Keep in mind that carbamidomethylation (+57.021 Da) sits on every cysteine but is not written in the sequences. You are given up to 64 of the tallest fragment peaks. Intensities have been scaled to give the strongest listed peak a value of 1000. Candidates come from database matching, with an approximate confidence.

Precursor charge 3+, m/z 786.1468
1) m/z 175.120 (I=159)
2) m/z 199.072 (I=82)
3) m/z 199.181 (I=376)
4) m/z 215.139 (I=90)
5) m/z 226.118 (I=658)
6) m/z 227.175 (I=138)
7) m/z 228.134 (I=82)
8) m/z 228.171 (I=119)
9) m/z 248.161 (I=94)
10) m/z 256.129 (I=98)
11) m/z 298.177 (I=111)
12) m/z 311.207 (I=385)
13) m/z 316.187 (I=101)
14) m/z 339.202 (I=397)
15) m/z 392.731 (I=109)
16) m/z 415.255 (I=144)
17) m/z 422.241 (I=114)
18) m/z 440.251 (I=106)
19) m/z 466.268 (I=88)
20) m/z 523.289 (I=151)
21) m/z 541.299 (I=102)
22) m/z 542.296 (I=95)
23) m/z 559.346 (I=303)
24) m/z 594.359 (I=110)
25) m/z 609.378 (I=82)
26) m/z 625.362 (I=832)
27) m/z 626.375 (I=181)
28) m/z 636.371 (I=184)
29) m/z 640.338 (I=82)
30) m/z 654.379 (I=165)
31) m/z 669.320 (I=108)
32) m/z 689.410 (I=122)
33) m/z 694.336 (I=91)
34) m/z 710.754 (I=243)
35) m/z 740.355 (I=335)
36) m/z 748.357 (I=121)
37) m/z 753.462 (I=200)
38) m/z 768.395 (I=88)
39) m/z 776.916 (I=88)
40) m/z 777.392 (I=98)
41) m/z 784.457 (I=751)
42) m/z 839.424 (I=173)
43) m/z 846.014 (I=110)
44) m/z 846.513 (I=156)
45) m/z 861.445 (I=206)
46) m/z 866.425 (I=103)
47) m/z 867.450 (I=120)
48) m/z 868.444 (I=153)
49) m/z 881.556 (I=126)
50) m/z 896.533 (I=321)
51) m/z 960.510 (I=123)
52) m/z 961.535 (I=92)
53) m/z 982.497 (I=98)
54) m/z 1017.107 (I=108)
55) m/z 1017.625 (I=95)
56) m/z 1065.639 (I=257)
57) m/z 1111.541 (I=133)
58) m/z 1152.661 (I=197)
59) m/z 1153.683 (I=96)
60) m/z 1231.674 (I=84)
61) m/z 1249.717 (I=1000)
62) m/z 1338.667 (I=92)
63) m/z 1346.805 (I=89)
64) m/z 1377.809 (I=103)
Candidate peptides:
* LLPGAITTIVKPPSAIPQPTITK (prob. 0.90)
PTMs: none | Chemical formula: C110H190N26O30 | Error: +1.9 ppm | Explained intensity: 60% | Protein's organism: Mus musculus | Observed mass: 2355.419 Da | Stretches of unproven order: G4-I6, T8-V10, P13-I16, P17-Q18, P19-I21, T22-K23
Peaks accounted for:
- a2, 199.18
- int(IT), 215.14
- int(PQ), 226.12
- b2, 227.18
- int(VK), 228.17
- y2, 248.16
- int(PSA), 256.13
- int(ITT-H2O), 298.18
- int(ITT), 316.19
- int(IPQ), 339.20
- y7++, 392.73
- int(TTIV), 415.26
- int(QPTI), 440.25
- int(PPSAI), 466.27
- int(PGAITT), 541.30
- y5, 559.35
- y12++, 625.36
- y13++, 689.41
- y21+++, 710.75
- y7, 784.46
- y16++, 846.01
- y16++ M+1, 846.51
- y17++, 896.53
- y20++, 1017.11
- y21++, 1065.64
- y11, 1152.66
- y12, 1249.72
- y13, 1377.81

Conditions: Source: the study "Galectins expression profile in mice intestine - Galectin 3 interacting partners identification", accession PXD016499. Biological source: Mus musculus. Sample details: strain: C57BL/6; material: jejunum enterocytes. The enzyme used for digestion was trypsin. Fragmentation = HCD.